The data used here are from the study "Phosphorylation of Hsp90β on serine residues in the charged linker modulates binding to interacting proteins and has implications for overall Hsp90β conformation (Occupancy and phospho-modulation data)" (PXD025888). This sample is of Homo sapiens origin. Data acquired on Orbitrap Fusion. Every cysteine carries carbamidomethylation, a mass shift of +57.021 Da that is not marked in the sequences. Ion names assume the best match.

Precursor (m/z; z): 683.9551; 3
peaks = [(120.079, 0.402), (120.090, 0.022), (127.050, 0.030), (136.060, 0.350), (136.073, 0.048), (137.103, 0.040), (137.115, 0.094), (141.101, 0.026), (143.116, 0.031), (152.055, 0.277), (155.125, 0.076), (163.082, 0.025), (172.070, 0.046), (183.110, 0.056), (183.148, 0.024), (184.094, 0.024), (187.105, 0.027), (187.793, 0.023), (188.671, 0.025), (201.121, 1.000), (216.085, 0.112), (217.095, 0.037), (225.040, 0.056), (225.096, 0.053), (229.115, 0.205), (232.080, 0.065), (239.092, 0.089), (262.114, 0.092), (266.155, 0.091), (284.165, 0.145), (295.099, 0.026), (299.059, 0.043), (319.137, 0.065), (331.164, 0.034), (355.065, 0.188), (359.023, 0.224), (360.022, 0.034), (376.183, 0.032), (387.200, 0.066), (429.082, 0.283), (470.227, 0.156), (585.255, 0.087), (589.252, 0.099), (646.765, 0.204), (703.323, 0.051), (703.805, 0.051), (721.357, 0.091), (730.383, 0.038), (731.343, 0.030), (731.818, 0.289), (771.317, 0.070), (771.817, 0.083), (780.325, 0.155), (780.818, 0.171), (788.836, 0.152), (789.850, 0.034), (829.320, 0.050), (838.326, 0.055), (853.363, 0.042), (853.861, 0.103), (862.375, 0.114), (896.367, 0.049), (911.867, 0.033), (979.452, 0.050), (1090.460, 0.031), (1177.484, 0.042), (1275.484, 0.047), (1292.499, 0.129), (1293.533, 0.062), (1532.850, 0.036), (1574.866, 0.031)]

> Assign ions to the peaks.
y1 +K(+8.01)	155.125
y2 +E	284.165
y4 +GE	470.227
y5 +D	585.255
y6 +K(+8.01)	721.357
y8 +EE	979.452
y10 +S(+79.97)E	1275.484
y13++ +GLD	780.818
b2 +DL	229.115
b3 +F	376.183
y1-H2O	137.115
y2-H2O	266.155
y9-H2O	1090.460
y10-H3PO4++	589.252
y11-H3PO4++	646.765
y12-H3PO4++	703.323
y13-H3PO4++	731.818
y13-H2O++	771.817
y14-H3PO4++	788.836
y14-NH3++	829.320
y15-H3PO4++	862.375
a2	201.121
internal NG	172.070
internal FN	262.114
internal FNG	319.137
immonium F	120.079

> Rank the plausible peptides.
DLFNGLDS(+79.97)EEEK(+8.01)DGEEK(+8.01) 0.99